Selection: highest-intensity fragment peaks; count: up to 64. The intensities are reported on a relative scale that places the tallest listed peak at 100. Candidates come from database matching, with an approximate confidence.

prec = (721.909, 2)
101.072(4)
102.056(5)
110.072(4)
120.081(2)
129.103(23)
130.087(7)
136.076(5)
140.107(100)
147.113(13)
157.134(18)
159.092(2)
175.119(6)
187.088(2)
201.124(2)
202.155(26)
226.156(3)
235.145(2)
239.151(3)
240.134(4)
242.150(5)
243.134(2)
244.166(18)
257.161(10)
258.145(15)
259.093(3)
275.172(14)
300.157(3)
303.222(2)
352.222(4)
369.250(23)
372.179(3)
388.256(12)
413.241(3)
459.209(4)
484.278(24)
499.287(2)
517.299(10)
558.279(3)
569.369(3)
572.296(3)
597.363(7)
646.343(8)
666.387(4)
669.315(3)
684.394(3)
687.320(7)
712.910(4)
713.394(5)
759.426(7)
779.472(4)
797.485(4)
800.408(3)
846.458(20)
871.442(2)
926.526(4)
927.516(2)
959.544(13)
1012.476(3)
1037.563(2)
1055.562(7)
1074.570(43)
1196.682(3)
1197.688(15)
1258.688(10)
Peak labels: 147.113 -> y1, 275.172 -> y2, 388.256 -> y3, 517.299 -> y4, 646.343 -> y5, 759.426 -> y6, 846.458 -> y7, 959.544 -> y8, 1074.570 -> y9, 1258.688 -> y10, 369.250 -> b2, 484.278 -> b3, 597.363 -> b4, 684.394 -> b5, 797.485 -> b6, 926.526 -> b7, 1055.562 -> b8, 129.103 -> y1-H2O, 130.087 -> y1-NH3, 257.161 -> y2-H2O, 258.145 -> y2-NH3, 499.287 -> y4-H2O, 352.222 -> b2-NH3, 666.387 -> b5-H2O, 779.472 -> b6-H2O, 1037.563 -> b8-H2O, 157.134 -> a1, 569.369 -> a4, 712.910 -> precursor-H2O++, 713.394 -> precursor-NH3++, 201.124 -> int LS, 242.150 -> int IQ, 243.134 -> int LE, 259.093 -> int EE, 300.157 -> int K[Propionyl]D, 372.179 -> int LEE, 413.241 -> int K[Propionyl]DL, 459.209 -> int SLEE, 101.072 -> Q immonium, 102.056 -> E immonium
Match: [Propionyl]-KK[Propionyl]DLSLEEIQK
Estimated confidence: uncertain, 50%
Alternative assignments: K[Propionyl]K[Propionyl]DLSLEEIQK, uncertain, 40%
Positional isomers that this scan does not fully resolve.
Neutral mass: 1441.803 Da

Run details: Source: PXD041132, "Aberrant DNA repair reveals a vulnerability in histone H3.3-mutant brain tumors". Sample: Homo sapiens. Experimental condition: strain: U2OS; material: cells (histone gel bands from total extract). Protease for the digest: trypsin. For these measurements the instrument was Q Exactive HF and fragmentation was done by HCD.